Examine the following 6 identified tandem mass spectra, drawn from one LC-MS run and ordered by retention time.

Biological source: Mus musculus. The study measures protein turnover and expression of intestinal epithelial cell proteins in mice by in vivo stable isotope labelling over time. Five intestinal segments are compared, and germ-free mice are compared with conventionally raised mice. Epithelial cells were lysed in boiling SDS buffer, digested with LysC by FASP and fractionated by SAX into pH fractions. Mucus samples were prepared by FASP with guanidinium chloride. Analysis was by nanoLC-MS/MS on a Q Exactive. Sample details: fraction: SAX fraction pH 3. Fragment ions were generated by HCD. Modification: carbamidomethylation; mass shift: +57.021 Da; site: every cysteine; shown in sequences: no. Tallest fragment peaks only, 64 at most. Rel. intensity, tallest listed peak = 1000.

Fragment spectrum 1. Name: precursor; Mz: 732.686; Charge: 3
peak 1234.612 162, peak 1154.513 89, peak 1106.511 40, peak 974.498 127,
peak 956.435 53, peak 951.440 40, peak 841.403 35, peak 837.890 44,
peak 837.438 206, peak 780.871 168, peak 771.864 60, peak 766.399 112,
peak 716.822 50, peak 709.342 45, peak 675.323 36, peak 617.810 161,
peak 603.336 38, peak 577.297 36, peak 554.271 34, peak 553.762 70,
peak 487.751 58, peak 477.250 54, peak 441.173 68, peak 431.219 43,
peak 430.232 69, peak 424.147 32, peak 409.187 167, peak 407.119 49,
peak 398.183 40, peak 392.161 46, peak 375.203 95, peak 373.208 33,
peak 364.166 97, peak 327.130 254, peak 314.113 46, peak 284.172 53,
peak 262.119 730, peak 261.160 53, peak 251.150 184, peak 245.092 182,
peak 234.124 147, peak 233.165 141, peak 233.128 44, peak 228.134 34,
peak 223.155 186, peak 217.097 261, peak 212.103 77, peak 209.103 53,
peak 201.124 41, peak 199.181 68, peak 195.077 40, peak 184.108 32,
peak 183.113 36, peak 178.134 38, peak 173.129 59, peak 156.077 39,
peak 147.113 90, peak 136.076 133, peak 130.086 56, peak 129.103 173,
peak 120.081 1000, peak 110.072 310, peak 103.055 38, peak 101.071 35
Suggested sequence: FNFLNPNDPYHAYYRHK 99%
Chemical formula: C104H138N28O26
Identified fragments:
peak 1234.612 162 = y9, peak 1154.513 89 = ?, peak 1106.511 40 = ?, peak 974.498 127 = y7,
peak 956.435 53 = ?, peak 951.440 40 = ?, peak 841.403 35 = ?, peak 837.890 44 = y13++,
peak 837.438 206 = y6, peak 780.871 168 = y12++, peak 771.864 60 = y12-H2O++, peak 766.399 112 = y5,
peak 716.822 50 = ?, peak 709.342 45 = ?, peak 675.323 36 = y10++, peak 617.810 161 = y9++,
peak 603.336 38 = y4, peak 577.297 36 = ?, peak 554.271 34 = int. AYYR, peak 553.762 70 = ?,
peak 487.751 58 = y7++, peak 477.250 54 = ?, peak 441.173 68 = int. NPND, peak 431.219 43 = ?,
peak 430.232 69 = ?, peak 424.147 32 = ?, peak 409.187 167 = b3, peak 407.119 49 = ?,
peak 398.183 40 = int. PYH, peak 392.161 46 = b3-NH3, peak 375.203 95 = int. NFL, peak 373.208 33 = ?,
peak 364.166 97 = ?, peak 327.130 254 = int. PND, peak 314.113 46 = ?, peak 284.172 53 = y2,
peak 262.119 730 = b2, peak 261.160 53 = int. FL, peak 251.150 184 = ?, peak 245.092 182 = b2-NH3,
peak 234.124 147 = a2, peak 233.165 141 = int. FL-CO, peak 233.128 44 = ?, peak 228.134 34 = int. LN,
peak 223.155 186 = ?, peak 217.097 261 = ?, peak 212.103 77 = int. NP, peak 209.103 53 = int. HA,
peak 201.124 41 = ?, peak 199.181 68 = ?, peak 195.077 40 = ?, peak 184.108 32 = int. NP-CO,
peak 183.113 36 = ?, peak 178.134 38 = ?, peak 173.129 59 = ?, peak 156.077 39 = ?,
peak 147.113 90 = y1, peak 136.076 133 = imm. Y, peak 130.086 56 = y1-NH3, peak 129.103 173 = y1-H2O,
peak 120.081 1000 = imm. F, peak 110.072 310 = imm. H, peak 103.055 38 = ?, peak 101.071 35 = ?

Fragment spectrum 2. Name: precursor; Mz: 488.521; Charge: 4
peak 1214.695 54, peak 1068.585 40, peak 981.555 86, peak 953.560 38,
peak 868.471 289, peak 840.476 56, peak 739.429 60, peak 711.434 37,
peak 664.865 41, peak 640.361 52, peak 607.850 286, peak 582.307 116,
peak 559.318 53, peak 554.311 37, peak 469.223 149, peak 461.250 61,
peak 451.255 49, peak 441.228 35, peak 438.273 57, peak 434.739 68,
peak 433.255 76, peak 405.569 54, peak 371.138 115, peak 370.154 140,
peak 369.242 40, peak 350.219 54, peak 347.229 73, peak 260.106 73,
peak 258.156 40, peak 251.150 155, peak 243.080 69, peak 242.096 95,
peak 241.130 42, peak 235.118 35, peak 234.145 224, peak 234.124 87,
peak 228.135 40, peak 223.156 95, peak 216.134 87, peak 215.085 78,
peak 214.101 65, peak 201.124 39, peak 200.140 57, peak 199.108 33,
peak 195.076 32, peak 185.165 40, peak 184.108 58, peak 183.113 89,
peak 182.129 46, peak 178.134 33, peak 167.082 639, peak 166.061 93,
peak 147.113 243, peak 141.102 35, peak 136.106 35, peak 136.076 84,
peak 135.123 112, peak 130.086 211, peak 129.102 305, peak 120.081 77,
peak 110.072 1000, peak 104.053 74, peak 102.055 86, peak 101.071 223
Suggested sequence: QMQVLHPAARMLVELSK 90%
Chemical formula: C85H147N25O23S2
Identified fragments:
peak 1214.695 54 = y11, peak 1068.585 40 = ?, peak 981.555 86 = ?, peak 953.560 38 = ?,
peak 868.471 289 = ?, peak 840.476 56 = ?, peak 739.429 60 = ?, peak 711.434 37 = ?,
peak 664.865 41 = ?, peak 640.361 52 = int. PAARML, peak 607.850 286 = y11++, peak 582.307 116 = b5-H2O,
peak 559.318 53 = y10++, peak 554.311 37 = ?, peak 469.223 149 = b4-H2O, peak 461.250 61 = ?,
peak 451.255 49 = y12+++, peak 441.228 35 = ?, peak 438.273 57 = ?, peak 434.739 68 = ?,
peak 433.255 76 = ?, peak 405.569 54 = y11+++, peak 371.138 115 = b3-NH3, peak 370.154 140 = b3-H2O,
peak 369.242 40 = ?, peak 350.219 54 = int. VLH, peak 347.229 73 = y3, peak 260.106 73 = b2,
peak 258.156 40 = ?, peak 251.150 155 = int. LH, peak 243.080 69 = b2-NH3, peak 242.096 95 = b2-H2O,
peak 241.130 42 = ?, peak 235.118 35 = int. HP, peak 234.145 224 = y2, peak 234.124 87 = ?,
peak 228.135 40 = int. QV, peak 223.156 95 = int. LH-CO, peak 216.134 87 = y2-H2O, peak 215.085 78 = ?,
peak 214.101 65 = ?, peak 201.124 39 = int. LS, peak 200.140 57 = int. QV-CO, peak 199.108 33 = ?,
peak 195.076 32 = ?, peak 185.165 40 = ?, peak 184.108 58 = ?, peak 183.113 89 = int. LS-H2O,
peak 182.129 46 = ?, peak 178.134 33 = ?, peak 167.082 639 = ?, peak 166.061 93 = ?,
peak 147.113 243 = y1, peak 141.102 35 = ?, peak 136.106 35 = ?, peak 136.076 84 = ?,
peak 135.123 112 = ?, peak 130.086 211 = y1-NH3, peak 129.102 305 = y1-H2O, peak 120.081 77 = ?,
peak 110.072 1000 = imm. H, peak 104.053 74 = imm. M, peak 102.055 86 = imm. E, peak 101.071 223 = a1

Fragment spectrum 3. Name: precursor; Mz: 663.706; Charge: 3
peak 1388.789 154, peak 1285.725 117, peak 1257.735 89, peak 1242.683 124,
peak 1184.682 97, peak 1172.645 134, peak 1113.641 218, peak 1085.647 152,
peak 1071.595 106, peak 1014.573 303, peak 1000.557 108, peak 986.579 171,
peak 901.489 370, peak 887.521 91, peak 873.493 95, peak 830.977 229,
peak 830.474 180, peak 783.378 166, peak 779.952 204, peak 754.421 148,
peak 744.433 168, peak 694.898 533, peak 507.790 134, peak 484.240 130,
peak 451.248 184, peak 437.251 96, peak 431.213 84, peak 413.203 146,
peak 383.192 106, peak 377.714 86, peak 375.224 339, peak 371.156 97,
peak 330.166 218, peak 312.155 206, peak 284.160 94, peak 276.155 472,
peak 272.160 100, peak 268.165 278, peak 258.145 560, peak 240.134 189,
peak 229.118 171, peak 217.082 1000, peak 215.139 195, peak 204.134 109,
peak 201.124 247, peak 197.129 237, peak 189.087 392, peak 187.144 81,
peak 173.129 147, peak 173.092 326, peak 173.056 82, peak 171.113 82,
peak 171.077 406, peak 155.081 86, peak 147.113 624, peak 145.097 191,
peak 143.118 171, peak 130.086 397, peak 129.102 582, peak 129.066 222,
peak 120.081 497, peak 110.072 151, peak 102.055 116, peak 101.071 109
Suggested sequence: TDLTAVPASRGITAFIVEK 90%
Chemical formula: C89H149N23O28
Identified fragments:
peak 1388.789 154 = y13, peak 1285.725 117 = ?, peak 1257.735 89 = ?, peak 1242.683 124 = ?,
peak 1184.682 97 = ?, peak 1172.645 134 = ?, peak 1113.641 218 = ?, peak 1085.647 152 = ?,
peak 1071.595 106 = ?, peak 1014.573 303 = ?, peak 1000.557 108 = ?, peak 986.579 171 = ?,
peak 901.489 370 = ?, peak 887.521 91 = ?, peak 873.493 95 = ?, peak 830.977 229 = y16++ isotope,
peak 830.474 180 = y16++, peak 783.378 166 = ?, peak 779.952 204 = y15++, peak 754.421 148 = ?,
peak 744.433 168 = y14++, peak 694.898 533 = y13++, peak 507.790 134 = ?, peak 484.240 130 = b5-H2O,
peak 451.248 184 = ?, peak 437.251 96 = ?, peak 431.213 84 = b4, peak 413.203 146 = b4-H2O,
peak 383.192 106 = ?, peak 377.714 86 = ?, peak 375.224 339 = y3, peak 371.156 97 = ?,
peak 330.166 218 = b3, peak 312.155 206 = b3-H2O, peak 284.160 94 = ?, peak 276.155 472 = y2,
peak 272.160 100 = int. TAV, peak 268.165 278 = int. AVP, peak 258.145 560 = y2-H2O, peak 240.134 189 = ?,
peak 229.118 171 = int. DL, peak 217.082 1000 = b2, peak 215.139 195 = int. LT, peak 204.134 109 = ?,
peak 201.124 247 = int. DL-CO, peak 197.129 237 = int. VP, peak 189.087 392 = a2, peak 187.144 81 = int. LT-CO,
peak 173.129 147 = ?, peak 173.092 326 = int. TA, peak 173.056 82 = ?, peak 171.113 82 = int. AV,
peak 171.077 406 = ?, peak 155.081 86 = int. TA-H2O, peak 147.113 624 = y1, peak 145.097 191 = int. TA-CO,
peak 143.118 171 = int. AV-CO, peak 130.086 397 = y1-NH3, peak 129.102 582 = y1-H2O, peak 129.066 222 = ?,
peak 120.081 497 = imm. F, peak 110.072 151 = ?, peak 102.055 116 = imm. E, peak 101.071 109 = ?

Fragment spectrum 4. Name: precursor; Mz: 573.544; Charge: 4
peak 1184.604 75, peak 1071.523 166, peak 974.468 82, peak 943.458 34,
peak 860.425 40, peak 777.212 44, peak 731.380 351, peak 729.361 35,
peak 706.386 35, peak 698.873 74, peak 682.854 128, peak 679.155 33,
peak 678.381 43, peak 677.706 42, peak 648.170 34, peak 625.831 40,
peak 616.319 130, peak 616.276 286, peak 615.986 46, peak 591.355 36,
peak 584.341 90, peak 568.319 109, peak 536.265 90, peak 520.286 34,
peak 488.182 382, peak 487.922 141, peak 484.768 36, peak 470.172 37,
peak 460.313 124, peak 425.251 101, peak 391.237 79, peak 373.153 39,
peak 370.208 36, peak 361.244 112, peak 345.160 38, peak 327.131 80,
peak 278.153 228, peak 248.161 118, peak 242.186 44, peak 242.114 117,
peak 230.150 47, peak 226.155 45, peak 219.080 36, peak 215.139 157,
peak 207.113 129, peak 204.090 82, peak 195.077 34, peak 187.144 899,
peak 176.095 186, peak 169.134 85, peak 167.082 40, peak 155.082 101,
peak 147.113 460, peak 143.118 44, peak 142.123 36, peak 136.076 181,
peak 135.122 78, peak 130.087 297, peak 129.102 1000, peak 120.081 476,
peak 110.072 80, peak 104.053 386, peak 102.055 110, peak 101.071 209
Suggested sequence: TLKPGSMDPNDFLREAQIMK 90%
Chemical formula: C99H163N27O31S2
Identified fragments:
peak 1184.604 75 = ?, peak 1071.523 166 = ?, peak 974.468 82 = ?, peak 943.458 34 = ?,
peak 860.425 40 = ?, peak 777.212 44 = ?, peak 731.380 351 = y12++, peak 729.361 35 = ?,
peak 706.386 35 = ?, peak 698.873 74 = ?, peak 682.854 128 = y11++, peak 679.155 33 = ?,
peak 678.381 43 = ?, peak 677.706 42 = ?, peak 648.170 34 = ?, peak 625.831 40 = y10++,
peak 616.319 130 = ?, peak 616.276 286 = ?, peak 615.986 46 = ?, peak 591.355 36 = ?,
peak 584.341 90 = b6, peak 568.319 109 = y9++, peak 536.265 90 = ?, peak 520.286 34 = ?,
peak 488.182 382 = int. PGSMD, peak 487.922 141 = y12+++, peak 484.768 36 = ?, peak 470.172 37 = ?,
peak 460.313 124 = ?, peak 425.251 101 = ?, peak 391.237 79 = y3, peak 373.153 39 = int. PGSM,
peak 370.208 36 = int. KPGS, peak 361.244 112 = ?, peak 345.160 38 = ?, peak 327.131 80 = int. DPN,
peak 278.153 228 = y2, peak 248.161 118 = ?, peak 242.186 44 = int. LK, peak 242.114 117 = int. PGS,
peak 230.150 47 = ?, peak 226.155 45 = int. KP, peak 219.080 36 = int. SM, peak 215.139 157 = b2,
peak 207.113 129 = ?, peak 204.090 82 = ?, peak 195.077 34 = ?, peak 187.144 899 = a2,
peak 176.095 186 = ?, peak 169.134 85 = ?, peak 167.082 40 = ?, peak 155.082 101 = int. PG,
peak 147.113 460 = y1, peak 143.118 44 = ?, peak 142.123 36 = ?, peak 136.076 181 = ?,
peak 135.122 78 = ?, peak 130.087 297 = y1-NH3, peak 129.102 1000 = y1-H2O, peak 120.081 476 = imm. F,
peak 110.072 80 = ?, peak 104.053 386 = imm. M, peak 102.055 110 = imm. E, peak 101.071 209 = imm. Q

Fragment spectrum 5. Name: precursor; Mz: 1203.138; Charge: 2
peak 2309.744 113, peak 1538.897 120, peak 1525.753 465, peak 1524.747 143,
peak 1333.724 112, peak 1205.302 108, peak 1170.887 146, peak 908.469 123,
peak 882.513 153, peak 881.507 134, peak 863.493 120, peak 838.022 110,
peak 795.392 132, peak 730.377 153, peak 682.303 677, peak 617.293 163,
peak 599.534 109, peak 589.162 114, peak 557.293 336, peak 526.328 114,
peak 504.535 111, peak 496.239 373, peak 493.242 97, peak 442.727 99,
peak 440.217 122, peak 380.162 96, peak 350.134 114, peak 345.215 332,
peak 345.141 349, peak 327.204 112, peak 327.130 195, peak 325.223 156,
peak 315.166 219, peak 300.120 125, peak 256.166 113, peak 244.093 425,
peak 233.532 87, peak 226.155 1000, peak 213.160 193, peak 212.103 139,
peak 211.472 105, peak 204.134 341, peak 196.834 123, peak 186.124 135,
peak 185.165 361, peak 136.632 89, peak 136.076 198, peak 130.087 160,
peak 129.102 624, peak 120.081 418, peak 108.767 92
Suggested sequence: LVDQTPKVPSDGLFLIGEYEGK 90%
Chemical formula: C110H173N25O35
Identified fragments:
peak 2309.744 113 = ?, peak 1538.897 120 = ?, peak 1525.753 465 = ?, peak 1524.747 143 = y14,
peak 1333.724 112 = ?, peak 1205.302 108 = ?, peak 1170.887 146 = ?, peak 908.469 123 = y8,
peak 882.513 153 = ?, peak 881.507 134 = b8, peak 863.493 120 = b8-H2O, peak 838.022 110 = ?,
peak 795.392 132 = y7, peak 730.377 153 = ?, peak 682.303 677 = y6, peak 617.293 163 = int. PSDGLF,
peak 599.534 109 = ?, peak 589.162 114 = ?, peak 557.293 336 = b5, peak 526.328 114 = ?,
peak 504.535 111 = ?, peak 496.239 373 = y4, peak 493.242 97 = ?, peak 442.727 99 = ?,
peak 440.217 122 = ?, peak 380.162 96 = ?, peak 350.134 114 = int. GEY, peak 345.215 332 = ?,
peak 345.141 349 = int. DQT, peak 327.204 112 = int. TPK, peak 327.130 195 = int. DQT-H2O, peak 325.223 156 = int. PKV,
peak 315.166 219 = y3-H2O, peak 300.120 125 = int. PSD, peak 256.166 113 = ?, peak 244.093 425 = ?,
peak 233.532 87 = ?, peak 226.155 1000 = ?, peak 213.160 193 = b2, peak 212.103 139 = ?,
peak 211.472 105 = ?, peak 204.134 341 = y2, peak 196.834 123 = ?, peak 186.124 135 = y2-H2O,
peak 185.165 361 = a2, peak 136.632 89 = ?, peak 136.076 198 = imm. Y, peak 130.087 160 = y1-NH3,
peak 129.102 624 = y1-H2O, peak 120.081 418 = imm. F, peak 108.767 92 = ?

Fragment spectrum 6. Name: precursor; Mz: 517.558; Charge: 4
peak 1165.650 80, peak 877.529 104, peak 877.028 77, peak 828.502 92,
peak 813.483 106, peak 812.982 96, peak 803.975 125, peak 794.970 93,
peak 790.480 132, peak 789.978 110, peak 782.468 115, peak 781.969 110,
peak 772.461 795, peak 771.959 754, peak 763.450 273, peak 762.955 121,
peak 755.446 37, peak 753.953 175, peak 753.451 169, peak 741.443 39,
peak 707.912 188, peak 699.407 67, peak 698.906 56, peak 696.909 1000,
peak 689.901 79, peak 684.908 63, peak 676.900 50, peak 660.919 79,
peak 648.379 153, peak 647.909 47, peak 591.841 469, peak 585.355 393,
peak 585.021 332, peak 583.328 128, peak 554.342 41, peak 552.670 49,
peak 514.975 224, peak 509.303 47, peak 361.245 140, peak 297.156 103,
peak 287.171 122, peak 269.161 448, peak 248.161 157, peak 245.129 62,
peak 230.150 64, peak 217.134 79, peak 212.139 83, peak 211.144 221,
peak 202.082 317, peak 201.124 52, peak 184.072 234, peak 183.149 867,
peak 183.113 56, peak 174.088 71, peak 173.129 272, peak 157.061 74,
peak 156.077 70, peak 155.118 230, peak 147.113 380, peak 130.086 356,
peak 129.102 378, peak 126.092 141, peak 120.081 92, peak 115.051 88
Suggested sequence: GGSLPLPFLRQVRAVDLTK 90%
Chemical formula: C94H159N27O25
Identified fragments:
peak 1165.650 80 = ?, peak 877.529 104 = y15++ isotope, peak 877.028 77 = y15++, peak 828.502 92 = y14++,
peak 813.483 106 = ?, peak 812.982 96 = ?, peak 803.975 125 = ?, peak 794.970 93 = ?,
peak 790.480 132 = ?, peak 789.978 110 = ?, peak 782.468 115 = ?, peak 781.969 110 = ?,
peak 772.461 795 = y13++ isotope, peak 771.959 754 = y13++, peak 763.450 273 = y13-NH3++, peak 762.955 121 = y13-H2O++,
peak 755.446 37 = ?, peak 753.953 175 = ?, peak 753.451 169 = ?, peak 741.443 39 = int. PFLRQV,
peak 707.912 188 = ?, peak 699.407 67 = ?, peak 698.906 56 = ?, peak 696.909 1000 = ?,
peak 689.901 79 = ?, peak 684.908 63 = ?, peak 676.900 50 = ?, peak 660.919 79 = ?,
peak 648.379 153 = ?, peak 647.909 47 = ?, peak 591.841 469 = ?, peak 585.355 393 = y15+++ isotope,
peak 585.021 332 = y15+++, peak 583.328 128 = ?, peak 554.342 41 = ?, peak 552.670 49 = y14+++,
peak 514.975 224 = y13+++, peak 509.303 47 = ?, peak 361.245 140 = y3, peak 297.156 103 = b4-H2O,
peak 287.171 122 = ?, peak 269.161 448 = ?, peak 248.161 157 = y2, peak 245.129 62 = ?,
peak 230.150 64 = y2-H2O, peak 217.134 79 = ?, peak 212.139 83 = ?, peak 211.144 221 = ?,
peak 202.082 317 = b3, peak 201.124 52 = ?, peak 184.072 234 = b3-H2O, peak 183.149 867 = ?,
peak 183.113 56 = ?, peak 174.088 71 = a3, peak 173.129 272 = ?, peak 157.061 74 = ?,
peak 156.077 70 = ?, peak 155.118 230 = ?, peak 147.113 380 = y1, peak 130.086 356 = y1-NH3,
peak 129.102 378 = y1-H2O, peak 126.092 141 = ?, peak 120.081 92 = imm. F, peak 115.051 88 = b2